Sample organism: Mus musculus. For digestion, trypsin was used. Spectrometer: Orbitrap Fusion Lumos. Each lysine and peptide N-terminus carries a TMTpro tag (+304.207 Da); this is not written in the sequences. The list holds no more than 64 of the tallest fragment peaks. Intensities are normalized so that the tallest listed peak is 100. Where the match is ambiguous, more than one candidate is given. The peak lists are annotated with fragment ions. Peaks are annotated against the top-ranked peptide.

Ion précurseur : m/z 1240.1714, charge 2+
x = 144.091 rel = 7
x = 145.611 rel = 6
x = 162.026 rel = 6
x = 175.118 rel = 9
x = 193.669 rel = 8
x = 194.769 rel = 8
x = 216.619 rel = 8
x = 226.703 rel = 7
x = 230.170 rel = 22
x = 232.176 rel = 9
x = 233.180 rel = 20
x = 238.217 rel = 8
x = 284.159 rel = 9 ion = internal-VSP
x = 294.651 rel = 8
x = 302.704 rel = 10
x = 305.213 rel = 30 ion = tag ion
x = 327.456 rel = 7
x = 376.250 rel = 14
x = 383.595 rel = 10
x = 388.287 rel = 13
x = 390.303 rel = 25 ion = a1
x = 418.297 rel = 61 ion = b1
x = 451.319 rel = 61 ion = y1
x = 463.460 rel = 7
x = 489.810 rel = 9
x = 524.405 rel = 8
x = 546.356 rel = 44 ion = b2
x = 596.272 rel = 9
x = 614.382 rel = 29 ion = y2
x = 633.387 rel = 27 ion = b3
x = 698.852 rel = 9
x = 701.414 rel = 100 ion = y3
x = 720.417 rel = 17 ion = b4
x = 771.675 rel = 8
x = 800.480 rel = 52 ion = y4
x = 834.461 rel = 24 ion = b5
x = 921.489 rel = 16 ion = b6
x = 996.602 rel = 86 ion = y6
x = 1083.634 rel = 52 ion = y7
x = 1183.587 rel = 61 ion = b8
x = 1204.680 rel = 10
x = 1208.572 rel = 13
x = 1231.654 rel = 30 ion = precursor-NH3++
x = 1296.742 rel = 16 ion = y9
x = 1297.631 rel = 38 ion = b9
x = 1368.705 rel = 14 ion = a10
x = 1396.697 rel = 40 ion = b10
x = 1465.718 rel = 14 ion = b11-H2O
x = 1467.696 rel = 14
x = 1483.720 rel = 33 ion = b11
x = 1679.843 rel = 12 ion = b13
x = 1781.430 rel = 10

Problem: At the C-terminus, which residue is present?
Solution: Lysine, i.e. K.

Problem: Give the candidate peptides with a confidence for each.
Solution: IQSSNSFDNVSPVVSYK
Reliability: secure
Other possibilities: none close

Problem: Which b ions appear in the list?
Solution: b1, b2, b3, b4, b5, b6, b8, b9, b10, b11 and b13.

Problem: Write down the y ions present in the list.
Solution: y1, y2, y3, y4, y6, y7 and y9.